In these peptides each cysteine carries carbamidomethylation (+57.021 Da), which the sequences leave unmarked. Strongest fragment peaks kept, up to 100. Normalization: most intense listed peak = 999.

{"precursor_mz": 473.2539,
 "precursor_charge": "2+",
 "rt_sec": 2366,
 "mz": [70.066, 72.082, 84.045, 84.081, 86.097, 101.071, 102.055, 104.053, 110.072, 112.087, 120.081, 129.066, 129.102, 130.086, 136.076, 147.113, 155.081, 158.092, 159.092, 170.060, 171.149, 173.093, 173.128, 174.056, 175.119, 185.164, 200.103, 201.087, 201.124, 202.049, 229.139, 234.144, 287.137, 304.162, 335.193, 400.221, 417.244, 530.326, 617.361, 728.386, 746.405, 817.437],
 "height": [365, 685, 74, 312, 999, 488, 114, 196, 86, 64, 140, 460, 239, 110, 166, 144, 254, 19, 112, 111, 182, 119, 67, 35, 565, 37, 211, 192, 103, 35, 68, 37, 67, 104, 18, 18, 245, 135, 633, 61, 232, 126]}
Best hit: GAAESILER
Estimated confidence: 99%
Modifications: none
Elemental formula: C39H68N12O15
Monoisotopic mass: 944.4927 Da
Error: +0.6 ppm
Share of listed intensity explained: 60%
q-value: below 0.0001
Stretches of unproven order: G1-A2
Labelled peaks: 86.097: Imm-L/I | 617.361: y5 | 175.119: y1 | 101.071: a2 | 129.066: b2 | 417.244: y3 | 746.405: y6 | 200.103: b3 | 201.087: int. AE | 530.326: y4 | 817.437: y7 | 173.093: int. AE-CO | 102.055: Imm-E | 304.162: y2 | 201.124: int. SI | 84.045: Imm-E-H2O | 173.128: int. SI-CO | 287.137: y2-NH3 | 112.087: Imm-R-NH3 | 158.092: y1-NH3 | 400.221: y3-NH3

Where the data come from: Taxon: Arabidopsis thaliana. The sample: strain: Col-0; material: roots; treatment: naphthyl acetic acid; dose: 5 µM; time: 3 days after treatment (17 days growth); medium: 0.3x Murashige and Skoog, 1% sucrose, liquid; extract: anti-GFP co-immunoprecipitation of crosslinked microsomes. Proteins were digested with trypsin. Mass spectrometer used: Q Exactive.